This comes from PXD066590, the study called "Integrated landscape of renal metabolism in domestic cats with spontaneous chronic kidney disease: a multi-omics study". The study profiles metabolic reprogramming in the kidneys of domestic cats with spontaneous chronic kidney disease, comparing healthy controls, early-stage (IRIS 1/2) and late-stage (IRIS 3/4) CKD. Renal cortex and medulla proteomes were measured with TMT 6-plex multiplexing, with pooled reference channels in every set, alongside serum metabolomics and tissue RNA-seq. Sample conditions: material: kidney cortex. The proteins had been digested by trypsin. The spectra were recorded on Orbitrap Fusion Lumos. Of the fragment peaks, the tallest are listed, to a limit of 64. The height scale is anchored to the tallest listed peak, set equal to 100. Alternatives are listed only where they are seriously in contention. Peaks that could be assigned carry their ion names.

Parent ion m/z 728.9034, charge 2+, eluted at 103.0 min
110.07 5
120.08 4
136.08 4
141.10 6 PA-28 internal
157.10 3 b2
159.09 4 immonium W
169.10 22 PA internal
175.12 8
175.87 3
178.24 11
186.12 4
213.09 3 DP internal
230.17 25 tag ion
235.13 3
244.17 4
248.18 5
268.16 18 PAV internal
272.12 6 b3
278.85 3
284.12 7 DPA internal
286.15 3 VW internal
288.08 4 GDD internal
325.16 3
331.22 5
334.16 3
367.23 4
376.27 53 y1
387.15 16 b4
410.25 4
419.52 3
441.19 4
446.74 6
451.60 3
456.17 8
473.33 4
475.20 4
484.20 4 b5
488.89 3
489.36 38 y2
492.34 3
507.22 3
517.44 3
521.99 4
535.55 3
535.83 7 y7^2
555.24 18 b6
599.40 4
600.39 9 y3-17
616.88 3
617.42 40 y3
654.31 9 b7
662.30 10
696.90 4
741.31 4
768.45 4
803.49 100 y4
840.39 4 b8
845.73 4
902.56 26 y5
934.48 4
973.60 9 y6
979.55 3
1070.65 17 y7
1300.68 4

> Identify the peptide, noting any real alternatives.
- VGDDPAVWQLK(tmt) | 99%

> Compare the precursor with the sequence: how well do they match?
Compared with the calculated m/z (728.9035), the error amounts to -0.2 ppm.

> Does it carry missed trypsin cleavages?
None present.

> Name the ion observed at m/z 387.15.
That peak, m/z 387.15, is b4: the first 4 residues (VGDD), charge 1+.

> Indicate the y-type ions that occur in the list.
y1, y2, y3, y4, y5, y6 and y7.